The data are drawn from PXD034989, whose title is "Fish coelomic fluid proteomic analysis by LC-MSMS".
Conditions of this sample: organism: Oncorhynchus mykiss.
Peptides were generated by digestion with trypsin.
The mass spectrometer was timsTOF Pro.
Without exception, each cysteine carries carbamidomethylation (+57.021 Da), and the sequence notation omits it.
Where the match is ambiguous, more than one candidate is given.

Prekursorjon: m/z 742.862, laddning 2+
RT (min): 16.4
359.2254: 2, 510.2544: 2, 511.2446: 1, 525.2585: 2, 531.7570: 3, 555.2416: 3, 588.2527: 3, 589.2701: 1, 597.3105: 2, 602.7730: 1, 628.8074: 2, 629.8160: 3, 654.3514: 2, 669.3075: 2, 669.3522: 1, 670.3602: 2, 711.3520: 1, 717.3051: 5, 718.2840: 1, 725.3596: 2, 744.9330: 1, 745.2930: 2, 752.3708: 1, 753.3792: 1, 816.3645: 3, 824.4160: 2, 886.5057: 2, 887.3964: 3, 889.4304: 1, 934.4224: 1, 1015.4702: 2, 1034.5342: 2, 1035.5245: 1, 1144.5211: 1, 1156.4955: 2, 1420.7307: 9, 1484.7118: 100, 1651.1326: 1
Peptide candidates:
- VELQQAVEHM(ox)ER, 0.90
Modified residues: oxidation on M10 | Elemental formula: C61H101N19O22S | Intensity explained: 69% | Bond coverage: 7 of 11 | Observed mass: 1483.709 Da
Annotation: precursor (1484.7118), y5 (717.3051), y6 (816.3645), y7 (887.3964), y4 (588.2527), y8 (1015.4702), b9 (1034.5342), y10++ (628.8074), y6-CH4SO (752.3708), b6 (669.3522)